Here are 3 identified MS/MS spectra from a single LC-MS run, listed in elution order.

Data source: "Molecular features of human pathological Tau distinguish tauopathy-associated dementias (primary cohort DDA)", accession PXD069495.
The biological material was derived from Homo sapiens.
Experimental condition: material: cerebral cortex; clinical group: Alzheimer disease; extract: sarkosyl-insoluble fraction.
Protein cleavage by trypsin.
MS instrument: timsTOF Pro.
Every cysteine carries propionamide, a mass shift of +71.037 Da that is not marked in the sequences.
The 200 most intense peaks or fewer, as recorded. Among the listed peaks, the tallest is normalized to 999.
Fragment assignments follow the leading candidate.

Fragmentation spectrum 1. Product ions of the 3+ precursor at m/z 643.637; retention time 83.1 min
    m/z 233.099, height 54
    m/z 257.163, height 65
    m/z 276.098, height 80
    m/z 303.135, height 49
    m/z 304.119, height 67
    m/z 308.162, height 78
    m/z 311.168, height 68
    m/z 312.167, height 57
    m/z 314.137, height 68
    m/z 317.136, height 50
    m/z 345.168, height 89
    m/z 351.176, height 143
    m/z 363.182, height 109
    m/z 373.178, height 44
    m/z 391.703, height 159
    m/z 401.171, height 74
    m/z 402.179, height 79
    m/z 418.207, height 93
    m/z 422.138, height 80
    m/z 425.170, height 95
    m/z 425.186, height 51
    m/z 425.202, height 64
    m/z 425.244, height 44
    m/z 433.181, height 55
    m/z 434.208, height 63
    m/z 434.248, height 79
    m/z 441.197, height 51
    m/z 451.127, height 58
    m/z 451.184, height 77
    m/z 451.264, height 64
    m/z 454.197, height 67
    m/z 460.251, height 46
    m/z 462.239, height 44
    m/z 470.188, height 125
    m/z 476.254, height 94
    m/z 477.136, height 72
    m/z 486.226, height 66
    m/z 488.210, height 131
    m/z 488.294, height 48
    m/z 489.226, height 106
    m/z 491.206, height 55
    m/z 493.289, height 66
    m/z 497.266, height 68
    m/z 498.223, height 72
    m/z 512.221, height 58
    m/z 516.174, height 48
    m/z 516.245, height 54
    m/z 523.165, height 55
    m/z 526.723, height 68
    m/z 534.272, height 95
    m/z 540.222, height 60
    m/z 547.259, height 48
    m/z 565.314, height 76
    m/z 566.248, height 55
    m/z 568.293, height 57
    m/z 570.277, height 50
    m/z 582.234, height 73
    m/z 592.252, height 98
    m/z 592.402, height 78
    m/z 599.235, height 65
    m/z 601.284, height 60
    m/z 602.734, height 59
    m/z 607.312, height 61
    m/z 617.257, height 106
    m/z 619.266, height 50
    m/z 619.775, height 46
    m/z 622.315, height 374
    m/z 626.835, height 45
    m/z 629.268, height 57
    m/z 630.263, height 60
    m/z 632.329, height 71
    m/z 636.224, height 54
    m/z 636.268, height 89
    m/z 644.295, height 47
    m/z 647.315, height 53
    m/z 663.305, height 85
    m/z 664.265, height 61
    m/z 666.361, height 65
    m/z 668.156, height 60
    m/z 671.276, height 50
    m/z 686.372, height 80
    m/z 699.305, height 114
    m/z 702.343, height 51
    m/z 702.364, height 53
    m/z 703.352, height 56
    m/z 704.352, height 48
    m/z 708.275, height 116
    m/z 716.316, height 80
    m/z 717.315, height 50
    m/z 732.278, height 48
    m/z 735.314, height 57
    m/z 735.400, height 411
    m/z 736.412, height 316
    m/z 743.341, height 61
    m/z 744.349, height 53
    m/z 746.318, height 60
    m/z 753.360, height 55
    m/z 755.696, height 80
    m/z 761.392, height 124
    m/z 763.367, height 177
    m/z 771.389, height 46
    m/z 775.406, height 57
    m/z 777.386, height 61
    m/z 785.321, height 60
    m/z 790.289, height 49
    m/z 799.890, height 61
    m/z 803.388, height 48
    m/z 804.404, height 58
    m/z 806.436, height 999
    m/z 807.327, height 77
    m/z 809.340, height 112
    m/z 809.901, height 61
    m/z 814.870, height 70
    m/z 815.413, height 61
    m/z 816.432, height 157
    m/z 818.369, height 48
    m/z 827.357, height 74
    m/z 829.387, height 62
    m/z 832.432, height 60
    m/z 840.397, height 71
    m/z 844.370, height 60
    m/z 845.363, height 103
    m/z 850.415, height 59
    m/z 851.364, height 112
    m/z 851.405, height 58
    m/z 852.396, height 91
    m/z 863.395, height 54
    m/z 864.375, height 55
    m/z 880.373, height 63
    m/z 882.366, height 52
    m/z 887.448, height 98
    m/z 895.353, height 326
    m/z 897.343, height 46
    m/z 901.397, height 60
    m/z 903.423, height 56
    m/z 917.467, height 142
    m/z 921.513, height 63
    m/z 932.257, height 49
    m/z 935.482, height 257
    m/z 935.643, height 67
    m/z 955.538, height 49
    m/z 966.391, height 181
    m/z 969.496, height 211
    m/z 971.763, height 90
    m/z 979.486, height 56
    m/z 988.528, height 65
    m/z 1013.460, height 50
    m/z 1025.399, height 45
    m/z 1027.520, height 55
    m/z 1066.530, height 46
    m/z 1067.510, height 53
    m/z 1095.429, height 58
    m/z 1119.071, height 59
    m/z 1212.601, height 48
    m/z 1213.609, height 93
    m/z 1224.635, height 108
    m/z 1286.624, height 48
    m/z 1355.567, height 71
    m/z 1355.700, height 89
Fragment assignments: 308.16 (b3-H2O+), 314.14 (internal-PTD), 476.25 (y4-NH3+), 601.28 (a6+), 607.31 (y10++), 622.32 (y5+), 629.27 (b6+), 716.32 (b7+), 717.32 (b7+ iso1), 735.40 (y6+), 743.34 (y13-NH3++), 806.44 (y7+), 845.36 (b8-H2O+), 917.47 (y8-H2O+), 935.48 (y8+), 1066.53 (y9+), 1213.61 (y10+)
Peptide matches:
1. VEPTDSSFMEAIEFAQK	0.90
PTMs: none
Molecular formula: C85H129N19O30S
Species: Homo sapiens
Order not fixed by the main ion series: V1-S6, E13-K17

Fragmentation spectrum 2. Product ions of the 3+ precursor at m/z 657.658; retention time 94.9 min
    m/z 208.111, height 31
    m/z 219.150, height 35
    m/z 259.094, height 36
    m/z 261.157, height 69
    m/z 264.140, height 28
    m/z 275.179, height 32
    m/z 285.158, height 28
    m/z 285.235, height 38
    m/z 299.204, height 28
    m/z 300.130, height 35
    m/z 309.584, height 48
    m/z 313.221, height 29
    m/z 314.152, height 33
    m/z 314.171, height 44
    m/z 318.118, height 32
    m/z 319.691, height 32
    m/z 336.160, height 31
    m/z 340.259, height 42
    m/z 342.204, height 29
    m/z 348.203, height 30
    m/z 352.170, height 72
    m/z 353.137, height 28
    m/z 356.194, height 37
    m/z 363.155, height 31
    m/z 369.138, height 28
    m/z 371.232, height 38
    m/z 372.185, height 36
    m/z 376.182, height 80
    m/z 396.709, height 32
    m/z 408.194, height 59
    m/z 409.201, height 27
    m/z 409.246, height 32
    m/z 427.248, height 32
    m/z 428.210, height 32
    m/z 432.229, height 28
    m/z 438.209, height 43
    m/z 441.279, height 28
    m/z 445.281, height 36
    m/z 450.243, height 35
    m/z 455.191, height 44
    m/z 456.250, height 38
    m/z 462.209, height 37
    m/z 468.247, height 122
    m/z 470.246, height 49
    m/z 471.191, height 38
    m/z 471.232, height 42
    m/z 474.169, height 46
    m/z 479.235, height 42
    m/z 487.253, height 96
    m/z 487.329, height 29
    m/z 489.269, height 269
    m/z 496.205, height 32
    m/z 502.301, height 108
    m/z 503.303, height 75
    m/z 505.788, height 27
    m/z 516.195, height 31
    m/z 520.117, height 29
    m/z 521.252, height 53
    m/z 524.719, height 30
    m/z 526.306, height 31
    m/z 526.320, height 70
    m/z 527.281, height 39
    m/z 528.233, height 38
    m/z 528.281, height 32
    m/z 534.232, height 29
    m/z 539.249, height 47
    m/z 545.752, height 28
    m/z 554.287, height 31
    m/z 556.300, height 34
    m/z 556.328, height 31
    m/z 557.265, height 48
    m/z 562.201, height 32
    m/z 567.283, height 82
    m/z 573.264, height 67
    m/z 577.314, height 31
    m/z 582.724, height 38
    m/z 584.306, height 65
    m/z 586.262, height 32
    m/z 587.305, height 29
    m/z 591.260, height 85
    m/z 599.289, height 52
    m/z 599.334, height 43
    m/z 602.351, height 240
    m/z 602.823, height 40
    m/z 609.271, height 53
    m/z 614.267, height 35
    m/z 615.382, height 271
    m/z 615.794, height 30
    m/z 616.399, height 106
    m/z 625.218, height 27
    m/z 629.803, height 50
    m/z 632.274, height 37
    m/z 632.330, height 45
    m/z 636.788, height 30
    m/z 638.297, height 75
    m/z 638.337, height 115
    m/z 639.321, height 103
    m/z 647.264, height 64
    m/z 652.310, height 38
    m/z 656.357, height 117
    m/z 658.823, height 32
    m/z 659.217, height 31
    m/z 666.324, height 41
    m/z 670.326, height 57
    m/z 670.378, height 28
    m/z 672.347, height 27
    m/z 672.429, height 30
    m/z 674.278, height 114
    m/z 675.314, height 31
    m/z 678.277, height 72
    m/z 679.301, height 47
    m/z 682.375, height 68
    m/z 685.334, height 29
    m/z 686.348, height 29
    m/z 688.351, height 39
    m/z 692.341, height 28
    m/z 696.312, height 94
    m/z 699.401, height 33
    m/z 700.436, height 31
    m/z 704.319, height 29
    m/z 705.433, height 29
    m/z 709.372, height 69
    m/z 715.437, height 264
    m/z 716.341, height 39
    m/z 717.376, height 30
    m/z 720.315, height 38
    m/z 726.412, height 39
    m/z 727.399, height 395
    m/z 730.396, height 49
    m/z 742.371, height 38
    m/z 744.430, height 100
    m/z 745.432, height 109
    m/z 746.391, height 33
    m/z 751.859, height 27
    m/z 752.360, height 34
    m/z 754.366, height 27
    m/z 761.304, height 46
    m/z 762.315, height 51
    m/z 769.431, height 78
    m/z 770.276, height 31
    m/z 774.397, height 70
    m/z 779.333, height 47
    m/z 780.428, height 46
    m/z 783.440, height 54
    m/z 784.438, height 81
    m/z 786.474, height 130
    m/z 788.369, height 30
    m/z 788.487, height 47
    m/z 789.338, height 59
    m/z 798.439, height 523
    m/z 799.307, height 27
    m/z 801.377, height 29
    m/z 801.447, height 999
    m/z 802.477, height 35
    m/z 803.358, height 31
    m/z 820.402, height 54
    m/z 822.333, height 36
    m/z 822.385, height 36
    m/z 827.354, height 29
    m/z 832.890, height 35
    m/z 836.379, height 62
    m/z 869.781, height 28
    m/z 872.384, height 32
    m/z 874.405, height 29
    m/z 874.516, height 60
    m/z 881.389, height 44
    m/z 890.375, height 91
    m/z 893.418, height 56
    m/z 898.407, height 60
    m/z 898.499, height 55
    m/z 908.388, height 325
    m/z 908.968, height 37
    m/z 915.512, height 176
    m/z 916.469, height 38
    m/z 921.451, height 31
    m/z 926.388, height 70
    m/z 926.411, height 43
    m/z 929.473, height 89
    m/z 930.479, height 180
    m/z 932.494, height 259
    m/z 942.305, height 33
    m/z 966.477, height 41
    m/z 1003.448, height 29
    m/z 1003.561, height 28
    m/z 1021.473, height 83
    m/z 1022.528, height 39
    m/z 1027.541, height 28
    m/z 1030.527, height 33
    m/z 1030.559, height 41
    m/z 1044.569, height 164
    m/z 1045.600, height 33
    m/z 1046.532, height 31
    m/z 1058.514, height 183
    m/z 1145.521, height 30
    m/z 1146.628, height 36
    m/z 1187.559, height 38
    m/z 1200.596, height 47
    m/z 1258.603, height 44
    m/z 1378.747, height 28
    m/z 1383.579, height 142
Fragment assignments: 285.16 (internal-LGN), 356.19 (internal-GNIA), 445.28 (y4+), 502.30 (y5+), 503.30 (y5+ iso1), 591.26 (b5-H2O+), 609.27 (b5+), 615.38 (y6+), 638.34 (y12++), 696.31 (b6+), 726.41 (y7-H2O+), 727.40 (y7-NH3+), 744.43 (y7+), 783.44 (y8-H2O+), 784.44 (y8-NH3+), 801.45 (y8+), 898.41 (a8+), 908.39 (b8-H2O+), 926.39 (b8+), 932.49 (y9+), 1021.47 (b9-H2O+), 1146.63 (y11+)
Peptide matches:
1. FSLSCSETLMGELGNIAK	0.90
PTMs: only the fixed ones
Molecular formula: C84H139N21O29S2
Species: Homo sapiens
Order not fixed by the main ion series: F1-C5, N15-K18

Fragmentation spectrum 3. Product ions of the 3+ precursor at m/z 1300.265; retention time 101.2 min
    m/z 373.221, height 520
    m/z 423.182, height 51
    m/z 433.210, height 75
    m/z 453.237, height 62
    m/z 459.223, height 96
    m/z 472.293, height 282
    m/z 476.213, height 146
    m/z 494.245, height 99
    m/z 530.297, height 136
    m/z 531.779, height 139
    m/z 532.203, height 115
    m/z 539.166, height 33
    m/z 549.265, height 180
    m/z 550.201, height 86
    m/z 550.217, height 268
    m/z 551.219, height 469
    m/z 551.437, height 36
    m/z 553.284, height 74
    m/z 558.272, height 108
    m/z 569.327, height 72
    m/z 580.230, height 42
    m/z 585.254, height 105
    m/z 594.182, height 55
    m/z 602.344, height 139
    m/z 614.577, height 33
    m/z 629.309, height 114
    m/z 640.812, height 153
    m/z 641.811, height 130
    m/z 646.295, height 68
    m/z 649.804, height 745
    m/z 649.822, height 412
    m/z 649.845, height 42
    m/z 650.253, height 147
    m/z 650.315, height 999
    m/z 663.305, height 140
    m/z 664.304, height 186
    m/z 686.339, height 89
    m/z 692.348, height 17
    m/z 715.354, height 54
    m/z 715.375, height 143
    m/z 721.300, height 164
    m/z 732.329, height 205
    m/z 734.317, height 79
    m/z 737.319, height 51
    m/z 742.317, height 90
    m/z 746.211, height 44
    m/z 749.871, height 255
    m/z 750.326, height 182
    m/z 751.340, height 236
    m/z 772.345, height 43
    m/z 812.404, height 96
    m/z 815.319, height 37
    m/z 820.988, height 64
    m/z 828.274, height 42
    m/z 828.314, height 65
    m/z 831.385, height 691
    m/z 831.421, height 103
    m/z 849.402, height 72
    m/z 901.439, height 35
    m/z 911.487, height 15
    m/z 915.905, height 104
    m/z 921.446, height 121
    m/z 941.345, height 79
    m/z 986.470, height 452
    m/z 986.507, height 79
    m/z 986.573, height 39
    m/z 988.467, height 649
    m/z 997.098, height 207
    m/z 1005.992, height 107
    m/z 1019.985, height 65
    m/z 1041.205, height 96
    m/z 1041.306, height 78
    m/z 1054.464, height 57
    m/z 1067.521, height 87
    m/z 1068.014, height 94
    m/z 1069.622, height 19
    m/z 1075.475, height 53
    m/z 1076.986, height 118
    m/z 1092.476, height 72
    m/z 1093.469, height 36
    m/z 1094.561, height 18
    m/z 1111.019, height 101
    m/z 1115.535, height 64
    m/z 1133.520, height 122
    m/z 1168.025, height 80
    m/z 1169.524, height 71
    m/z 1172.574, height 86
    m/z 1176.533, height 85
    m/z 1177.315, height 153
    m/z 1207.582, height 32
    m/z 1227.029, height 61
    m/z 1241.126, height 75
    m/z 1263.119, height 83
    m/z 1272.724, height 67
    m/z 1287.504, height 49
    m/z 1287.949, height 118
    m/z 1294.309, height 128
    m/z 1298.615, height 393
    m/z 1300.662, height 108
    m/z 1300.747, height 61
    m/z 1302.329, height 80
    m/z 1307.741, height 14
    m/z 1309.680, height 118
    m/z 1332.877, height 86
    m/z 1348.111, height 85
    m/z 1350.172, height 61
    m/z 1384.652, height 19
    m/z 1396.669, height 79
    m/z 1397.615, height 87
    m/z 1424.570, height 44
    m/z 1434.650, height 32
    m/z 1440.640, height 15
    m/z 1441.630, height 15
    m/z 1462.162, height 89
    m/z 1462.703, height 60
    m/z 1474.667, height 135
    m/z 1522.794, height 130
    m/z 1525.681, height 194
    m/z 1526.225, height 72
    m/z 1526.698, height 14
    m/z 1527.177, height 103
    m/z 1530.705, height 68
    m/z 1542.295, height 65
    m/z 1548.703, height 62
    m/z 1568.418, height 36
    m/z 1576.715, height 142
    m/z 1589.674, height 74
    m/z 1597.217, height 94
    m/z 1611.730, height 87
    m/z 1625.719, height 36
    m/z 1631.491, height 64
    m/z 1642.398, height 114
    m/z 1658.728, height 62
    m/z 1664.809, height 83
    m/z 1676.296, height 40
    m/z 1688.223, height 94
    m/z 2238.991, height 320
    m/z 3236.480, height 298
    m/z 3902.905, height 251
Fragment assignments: 373.22 (y3+), 472.29 (y4+), 532.20 (b5-H2O+), 549.27 (y9-NH3++), 550.22 (b5+), 640.81 (y11-H2O++), 649.80 (y11++), 663.31 (b6+), 715.38 (y6+), 732.33 (b7-H2O+), 749.87 (y13++), 750.33 (b7+), 831.39 (b8-H2O+), 849.40 (b8+), 986.47 (y8+), 1075.48 (b10-NH3+), 1092.48 (b10+), 1168.03 (y21-NH3++), 1176.53 (y21++), 1298.62 (y11+), 1434.65 (b13+), 1525.68 (y27++), 1530.71 (b14-NH3+), 2238.99 (y20+), 3236.48 (y29+)
Peptide matches:
1. [Acetyl]-SGSFELSVQDLNDLLSDGSGCYSLPSQPCNEVTPR	0.90
PTMs: acetylation on the N-terminus
Molecular formula: C164H256N44O62S2
Species: Homo sapiens
Order not fixed by the main ion series: S1-E5, Q9-D10, L11-D13, S16-Y22, S23-L24, P25-Q27, P28-C29, N30-E31, T33-R35